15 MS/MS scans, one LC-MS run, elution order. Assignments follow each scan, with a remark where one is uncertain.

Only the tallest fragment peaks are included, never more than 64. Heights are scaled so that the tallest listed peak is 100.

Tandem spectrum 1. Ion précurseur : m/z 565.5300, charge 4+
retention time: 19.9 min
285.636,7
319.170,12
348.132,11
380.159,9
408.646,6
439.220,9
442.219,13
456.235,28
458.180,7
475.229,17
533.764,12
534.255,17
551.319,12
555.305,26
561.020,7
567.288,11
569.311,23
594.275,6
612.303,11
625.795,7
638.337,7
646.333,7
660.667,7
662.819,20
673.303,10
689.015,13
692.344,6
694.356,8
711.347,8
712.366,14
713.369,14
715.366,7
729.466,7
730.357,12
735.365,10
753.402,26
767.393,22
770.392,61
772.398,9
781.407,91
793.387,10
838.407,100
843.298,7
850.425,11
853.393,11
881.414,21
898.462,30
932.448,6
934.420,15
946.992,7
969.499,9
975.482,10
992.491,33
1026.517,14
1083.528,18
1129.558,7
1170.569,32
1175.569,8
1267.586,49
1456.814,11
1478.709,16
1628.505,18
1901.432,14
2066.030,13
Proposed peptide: AGAGR(+14.02)GAPEGPGPSGGAQGGSIHSGR
Confidence: more likely than not
Alternative assignments: AGAGRGAPE(+14.02)GPGPSGGAQGGSIHSGR, less likely
Ions assigned (first sequence): y3 at 319.170; y15^3 at 442.219; y4 at 456.235; y12-NH3^2 at 533.764; b7 at 555.305; parent-H2O^4 at 561.020; y5 at 569.311; y14-NH3^2 at 625.795; y6-H2O at 638.337; y15^2 at 662.819; y16^2 at 711.347; y7 at 713.369; a9 at 753.402; y8 at 770.392; b9 at 781.407; b20-H2O^2 at 793.387; b10 at 838.407; y9-NH3 at 881.414; y9 at 898.462; y10 at 969.499; b12-NH3 at 975.482; b12 at 992.491; y11 at 1026.517; y12 at 1083.528; y13 at 1170.569; y17 at 1478.709

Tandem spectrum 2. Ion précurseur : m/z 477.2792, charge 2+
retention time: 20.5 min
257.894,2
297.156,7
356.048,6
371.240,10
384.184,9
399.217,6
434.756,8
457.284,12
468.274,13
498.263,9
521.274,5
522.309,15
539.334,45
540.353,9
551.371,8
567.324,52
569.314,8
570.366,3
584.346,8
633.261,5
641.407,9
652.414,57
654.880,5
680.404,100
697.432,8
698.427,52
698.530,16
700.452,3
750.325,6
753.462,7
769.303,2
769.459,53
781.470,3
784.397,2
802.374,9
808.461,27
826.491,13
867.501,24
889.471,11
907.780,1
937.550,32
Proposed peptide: SPAGALKPGR
Confidence: almost certain
Modifications: none | Calculated mass: 952.5454 Da | Taxon: Homo sapiens | Cleavage: one end was not made by the enzyme
Ions assigned: b5 at 384.184; y4 at 457.284; parent-H2O^2 at 468.274; y5 at 570.366; y6 at 641.407; y7 at 698.427; y8 at 769.459

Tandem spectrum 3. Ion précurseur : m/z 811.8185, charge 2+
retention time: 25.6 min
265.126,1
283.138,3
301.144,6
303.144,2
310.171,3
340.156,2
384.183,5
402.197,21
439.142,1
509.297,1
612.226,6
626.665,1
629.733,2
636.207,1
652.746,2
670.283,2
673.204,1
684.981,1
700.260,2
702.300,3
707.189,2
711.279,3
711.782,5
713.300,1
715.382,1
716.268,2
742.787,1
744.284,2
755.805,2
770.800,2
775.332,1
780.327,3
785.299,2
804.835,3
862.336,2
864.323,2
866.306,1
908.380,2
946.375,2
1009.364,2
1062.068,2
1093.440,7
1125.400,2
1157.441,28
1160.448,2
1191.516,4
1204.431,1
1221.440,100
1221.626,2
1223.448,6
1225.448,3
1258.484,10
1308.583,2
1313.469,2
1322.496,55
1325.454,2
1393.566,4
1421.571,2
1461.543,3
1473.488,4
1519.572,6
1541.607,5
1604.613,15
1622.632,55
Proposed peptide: NSVTPDM(+15.99)M(+31.99)EEMYK
Confidence: about even
Alternative assignments: NSVTPDM(+15.99)MEEM(+31.99)YK, less likely
Taxon: Homo sapiens
Ions assigned (first sequence): b3-H2O at 283.138; y2 at 310.171; b4-H2O at 384.183; b4 at 402.197; y10-H2O^2 at 652.746; y11^2 at 711.279; b7-NH3 at 744.284; y6 at 862.336; y7 at 1009.364; y9-CH4SO at 1157.441; y9-NH3 at 1204.431; y9 at 1221.440; y10-CH4SO at 1258.484; b11 at 1313.469; y10 at 1322.496; y11 at 1421.571; parent at 1622.632

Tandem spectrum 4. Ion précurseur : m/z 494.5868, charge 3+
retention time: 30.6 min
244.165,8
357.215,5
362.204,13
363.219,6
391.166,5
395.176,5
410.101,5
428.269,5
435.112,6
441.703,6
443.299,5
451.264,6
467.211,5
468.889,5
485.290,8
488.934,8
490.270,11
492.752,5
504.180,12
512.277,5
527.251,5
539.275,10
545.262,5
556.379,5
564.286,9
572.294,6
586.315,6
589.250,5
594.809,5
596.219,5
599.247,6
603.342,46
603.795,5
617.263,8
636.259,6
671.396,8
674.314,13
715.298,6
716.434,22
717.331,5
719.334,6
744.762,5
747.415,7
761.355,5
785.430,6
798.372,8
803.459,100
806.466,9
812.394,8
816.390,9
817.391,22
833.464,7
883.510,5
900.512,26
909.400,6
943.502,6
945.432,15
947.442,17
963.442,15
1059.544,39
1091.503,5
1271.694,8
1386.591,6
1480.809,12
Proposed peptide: FKM(+15.99)PEM(+31.99)NIKAPK
Confidence: about even
Ions assigned: y2 at 244.165; y4 at 443.299; y5 at 556.379; y10^2 at 603.795; y7 at 833.464; y9 at 1059.544

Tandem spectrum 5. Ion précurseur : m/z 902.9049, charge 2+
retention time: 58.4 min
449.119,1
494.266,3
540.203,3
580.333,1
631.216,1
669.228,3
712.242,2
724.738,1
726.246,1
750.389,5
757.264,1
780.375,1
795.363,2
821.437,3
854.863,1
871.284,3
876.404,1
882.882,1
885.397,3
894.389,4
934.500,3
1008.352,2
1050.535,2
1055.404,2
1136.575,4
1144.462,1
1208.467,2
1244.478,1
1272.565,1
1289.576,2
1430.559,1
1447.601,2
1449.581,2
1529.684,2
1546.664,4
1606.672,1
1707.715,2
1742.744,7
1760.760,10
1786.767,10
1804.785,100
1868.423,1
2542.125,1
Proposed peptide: VDATEESDLAQQYGVR plus an aluminium ion in place of three protons (+23.958 Da), site not determined
Confidence: about even
Ions assigned: y4 at 494.266; b6 at 669.228; y6 at 750.389; y7 at 821.437; b8 at 871.284; parent-NH3^2 at 894.389; y8 at 934.500; b10 at 1055.404; y10 at 1136.575; y11-NH3 at 1272.565; y11 at 1289.576; parent at 1804.785

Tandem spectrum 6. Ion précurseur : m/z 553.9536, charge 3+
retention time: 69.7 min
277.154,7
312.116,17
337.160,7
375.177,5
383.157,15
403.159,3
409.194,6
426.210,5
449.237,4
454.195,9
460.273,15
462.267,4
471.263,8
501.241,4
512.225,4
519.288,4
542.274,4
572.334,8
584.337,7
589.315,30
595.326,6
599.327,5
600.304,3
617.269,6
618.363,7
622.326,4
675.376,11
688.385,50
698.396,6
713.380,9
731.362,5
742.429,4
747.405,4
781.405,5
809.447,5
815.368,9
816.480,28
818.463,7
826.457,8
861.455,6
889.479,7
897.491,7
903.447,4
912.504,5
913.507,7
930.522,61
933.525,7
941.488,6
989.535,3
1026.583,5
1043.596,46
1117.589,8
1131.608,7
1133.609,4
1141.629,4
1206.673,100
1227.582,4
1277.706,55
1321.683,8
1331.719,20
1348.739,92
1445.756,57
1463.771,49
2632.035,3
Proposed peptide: D(-18.01)VDAAYLNKVELEAK
Confidence: about even
Alternative assignments: DVD(-18.01)AAYLNKVELEAK, less likely
Taxon: Homo sapiens
Ions assigned (first sequence): internal-YL at 277.154; b3 at 312.116; b4 at 383.157; b5 at 454.195; y4 at 460.273; internal-YLNK at 519.288; y5 at 589.315; y10-NH3^2 at 595.326; y6 at 688.385; y7 at 816.480; y8-H2O at 912.504; y8-NH3 at 913.507; y8 at 930.522; y9-NH3 at 1026.583; y9 at 1043.596; y10 at 1206.673; y11 at 1277.706; y12-NH3 at 1331.719; y12 at 1348.739; y13-H2O at 1445.756; y13 at 1463.771

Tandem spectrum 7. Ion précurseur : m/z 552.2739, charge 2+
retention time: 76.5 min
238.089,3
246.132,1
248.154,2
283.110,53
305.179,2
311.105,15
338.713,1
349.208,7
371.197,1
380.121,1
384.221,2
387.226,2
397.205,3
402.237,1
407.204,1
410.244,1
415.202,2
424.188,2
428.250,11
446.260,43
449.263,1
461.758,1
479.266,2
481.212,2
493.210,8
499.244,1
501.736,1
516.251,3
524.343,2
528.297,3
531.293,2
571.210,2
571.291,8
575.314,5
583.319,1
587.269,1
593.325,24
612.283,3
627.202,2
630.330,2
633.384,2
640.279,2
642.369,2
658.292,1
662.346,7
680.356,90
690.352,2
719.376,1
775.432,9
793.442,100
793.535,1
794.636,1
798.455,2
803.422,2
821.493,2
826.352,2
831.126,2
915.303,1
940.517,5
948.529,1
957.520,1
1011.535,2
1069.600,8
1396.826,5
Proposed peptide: M(+31.99)FLSFPTTK
Confidence: highly likely
Modifications: dioxidation on M1 | Calculated mass: 1102.5369 Da
Ions assigned: a2 at 283.110; b2 at 311.105; y3 at 349.208; b3 at 424.188; y4-H2O at 428.250; y4 at 446.260; y8-H2O^2 at 461.758; b4-H2O at 493.210; y5-H2O at 575.314; y5 at 593.325; b5-H2O at 640.279; b5 at 658.292; y6-H2O at 662.346; y6 at 680.356; y7-H2O at 775.432; y7 at 793.442; y8 at 940.517

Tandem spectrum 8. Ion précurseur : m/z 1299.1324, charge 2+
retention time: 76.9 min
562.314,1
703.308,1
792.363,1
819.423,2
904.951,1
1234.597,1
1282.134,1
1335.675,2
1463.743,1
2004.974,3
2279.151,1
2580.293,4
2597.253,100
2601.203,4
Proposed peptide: N(+0.98)GFSSVQATQLQTTQSVEGATGSAVK
Confidence: about even
Alternative assignments: NGFSSVQ(+0.98)ATQLQTTQSVEGATGSAVK, less likely
Ions assigned (first sequence): y6 at 562.314; b7-H2O at 703.308; b8 at 792.363; y9 at 819.423; y14 at 1335.675; y15 at 1463.743

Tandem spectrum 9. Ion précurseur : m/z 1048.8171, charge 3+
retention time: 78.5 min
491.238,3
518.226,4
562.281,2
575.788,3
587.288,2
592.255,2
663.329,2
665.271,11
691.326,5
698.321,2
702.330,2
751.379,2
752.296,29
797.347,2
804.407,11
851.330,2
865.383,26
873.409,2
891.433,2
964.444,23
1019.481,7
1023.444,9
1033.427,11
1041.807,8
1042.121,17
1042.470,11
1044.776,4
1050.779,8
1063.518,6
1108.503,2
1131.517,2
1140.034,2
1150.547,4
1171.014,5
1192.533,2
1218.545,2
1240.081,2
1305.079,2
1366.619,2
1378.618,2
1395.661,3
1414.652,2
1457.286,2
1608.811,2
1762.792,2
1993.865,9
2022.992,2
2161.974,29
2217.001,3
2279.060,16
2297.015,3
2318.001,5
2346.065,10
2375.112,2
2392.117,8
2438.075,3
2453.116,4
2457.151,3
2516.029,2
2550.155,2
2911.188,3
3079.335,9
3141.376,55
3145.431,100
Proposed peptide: not identified

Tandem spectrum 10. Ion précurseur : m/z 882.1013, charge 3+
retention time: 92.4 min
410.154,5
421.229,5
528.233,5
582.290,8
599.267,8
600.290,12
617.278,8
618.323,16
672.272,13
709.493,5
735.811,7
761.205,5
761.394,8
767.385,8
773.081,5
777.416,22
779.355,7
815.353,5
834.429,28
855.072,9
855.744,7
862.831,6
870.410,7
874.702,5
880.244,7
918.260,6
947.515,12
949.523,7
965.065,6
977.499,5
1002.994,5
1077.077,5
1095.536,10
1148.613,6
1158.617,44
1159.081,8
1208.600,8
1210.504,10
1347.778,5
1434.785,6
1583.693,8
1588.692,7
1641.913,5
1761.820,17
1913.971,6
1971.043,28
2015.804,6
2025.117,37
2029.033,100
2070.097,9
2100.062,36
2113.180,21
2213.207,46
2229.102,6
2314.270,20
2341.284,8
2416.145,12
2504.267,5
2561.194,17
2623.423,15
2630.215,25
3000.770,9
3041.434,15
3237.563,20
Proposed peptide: DFM(+15.99)YVSQDPKDQLLLGPTYATPK as its M+1 isotope
Confidence: more likely than not
Ions assigned: b5 at 672.272; b12^2 at 735.811; y7 at 777.416; y8 at 834.429; y9 at 947.515; y18-H2O^2 at 977.499; b10-NH3 at 1210.504; b13 at 1583.693; y15 at 1641.913

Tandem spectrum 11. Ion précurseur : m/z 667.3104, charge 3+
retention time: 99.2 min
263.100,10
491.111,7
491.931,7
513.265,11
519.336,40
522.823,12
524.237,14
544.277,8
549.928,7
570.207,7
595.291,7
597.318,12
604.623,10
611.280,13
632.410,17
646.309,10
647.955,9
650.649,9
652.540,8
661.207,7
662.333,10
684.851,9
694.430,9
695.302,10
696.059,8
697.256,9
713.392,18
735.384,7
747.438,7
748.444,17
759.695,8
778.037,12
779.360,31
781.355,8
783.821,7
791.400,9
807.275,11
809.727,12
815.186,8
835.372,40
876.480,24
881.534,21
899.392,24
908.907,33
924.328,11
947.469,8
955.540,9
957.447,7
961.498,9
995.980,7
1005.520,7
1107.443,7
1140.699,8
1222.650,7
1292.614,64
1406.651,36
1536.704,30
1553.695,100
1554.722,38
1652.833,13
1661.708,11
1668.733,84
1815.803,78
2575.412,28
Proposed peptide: ALFDFN(+0.98)GNDEEDLPFKK
Confidence: highly likely
Modifications: deamidation on N6 | Calculated mass: 1998.9211 Da | Taxon: Homo sapiens
Ions assigned: internal-FD at 263.100; y5 at 632.410; y11^2 at 646.309; y6 at 747.438; y7 at 876.480; y15-H2O^2 at 899.392; y8 at 1005.520; y12 at 1406.651; y13 at 1553.695; y14 at 1668.733; y15 at 1815.803

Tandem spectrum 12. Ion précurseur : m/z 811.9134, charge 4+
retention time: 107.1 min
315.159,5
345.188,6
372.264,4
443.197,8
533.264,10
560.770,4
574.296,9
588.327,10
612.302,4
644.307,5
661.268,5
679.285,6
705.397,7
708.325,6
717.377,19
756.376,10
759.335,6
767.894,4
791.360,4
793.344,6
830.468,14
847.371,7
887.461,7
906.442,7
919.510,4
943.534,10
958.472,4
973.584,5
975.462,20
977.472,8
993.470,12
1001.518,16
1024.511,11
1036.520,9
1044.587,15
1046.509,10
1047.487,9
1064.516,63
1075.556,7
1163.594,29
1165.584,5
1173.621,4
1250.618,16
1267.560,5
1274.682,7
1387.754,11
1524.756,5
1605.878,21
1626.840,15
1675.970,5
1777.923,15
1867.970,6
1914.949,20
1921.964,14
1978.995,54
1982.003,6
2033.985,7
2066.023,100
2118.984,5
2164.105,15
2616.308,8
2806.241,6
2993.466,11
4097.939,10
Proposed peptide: no confident match

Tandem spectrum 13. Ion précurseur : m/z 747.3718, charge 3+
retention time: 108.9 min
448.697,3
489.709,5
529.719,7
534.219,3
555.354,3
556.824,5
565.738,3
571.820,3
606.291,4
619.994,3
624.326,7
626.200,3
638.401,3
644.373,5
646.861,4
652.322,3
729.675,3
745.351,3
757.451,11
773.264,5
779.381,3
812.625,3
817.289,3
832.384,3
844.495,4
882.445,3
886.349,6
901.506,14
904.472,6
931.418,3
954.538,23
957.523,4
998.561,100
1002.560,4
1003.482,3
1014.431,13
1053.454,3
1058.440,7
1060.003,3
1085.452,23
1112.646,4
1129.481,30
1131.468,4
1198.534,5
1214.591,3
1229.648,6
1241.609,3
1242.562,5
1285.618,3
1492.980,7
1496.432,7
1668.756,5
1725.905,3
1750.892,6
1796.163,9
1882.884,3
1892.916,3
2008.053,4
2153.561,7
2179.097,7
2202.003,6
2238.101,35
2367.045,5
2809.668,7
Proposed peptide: STAEGEAFIQALPGSGTTPLLR with an aluminium ion in place of three protons (+23.958 Da) (unlocalised)
Confidence: about even
Ions assigned: y13-H2O^2 at 646.861; y7 at 757.451; b8 at 817.289; y8 at 844.495; y9 at 901.506; y10 at 998.561; b10 at 1058.440; b11 at 1129.481; b12 at 1242.562

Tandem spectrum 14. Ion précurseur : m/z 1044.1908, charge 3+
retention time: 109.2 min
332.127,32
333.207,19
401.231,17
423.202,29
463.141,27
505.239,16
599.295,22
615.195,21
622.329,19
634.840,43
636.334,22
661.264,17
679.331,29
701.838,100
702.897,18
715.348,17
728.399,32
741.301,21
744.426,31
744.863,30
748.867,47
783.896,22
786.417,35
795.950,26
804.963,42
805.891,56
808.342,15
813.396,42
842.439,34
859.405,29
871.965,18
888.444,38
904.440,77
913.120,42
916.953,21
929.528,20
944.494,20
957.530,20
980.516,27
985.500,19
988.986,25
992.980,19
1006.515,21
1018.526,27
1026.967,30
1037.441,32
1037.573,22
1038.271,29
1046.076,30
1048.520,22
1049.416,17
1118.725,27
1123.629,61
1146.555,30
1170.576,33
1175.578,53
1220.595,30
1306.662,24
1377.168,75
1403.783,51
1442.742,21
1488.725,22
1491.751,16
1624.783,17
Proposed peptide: no confident match

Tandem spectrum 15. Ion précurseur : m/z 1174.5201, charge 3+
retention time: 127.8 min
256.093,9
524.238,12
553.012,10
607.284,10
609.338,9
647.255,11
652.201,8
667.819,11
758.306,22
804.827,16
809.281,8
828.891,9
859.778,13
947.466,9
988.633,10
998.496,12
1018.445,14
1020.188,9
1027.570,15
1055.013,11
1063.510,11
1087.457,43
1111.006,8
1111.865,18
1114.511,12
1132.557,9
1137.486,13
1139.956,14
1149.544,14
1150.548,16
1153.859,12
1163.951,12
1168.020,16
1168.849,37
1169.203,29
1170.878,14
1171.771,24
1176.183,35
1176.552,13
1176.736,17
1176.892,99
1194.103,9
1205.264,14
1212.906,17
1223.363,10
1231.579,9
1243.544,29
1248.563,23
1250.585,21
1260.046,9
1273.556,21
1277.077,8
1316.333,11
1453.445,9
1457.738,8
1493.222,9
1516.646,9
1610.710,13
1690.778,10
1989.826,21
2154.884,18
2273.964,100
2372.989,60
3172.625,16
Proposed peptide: none found

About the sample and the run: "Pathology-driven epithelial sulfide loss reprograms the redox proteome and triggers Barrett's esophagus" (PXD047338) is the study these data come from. In terms of species, the sample is from Homo sapiens. Recorded for this sample: material: esophageal biopsy. The digesting enzyme was trypsin. Mass spectrometer used: timsTOF Pro 2.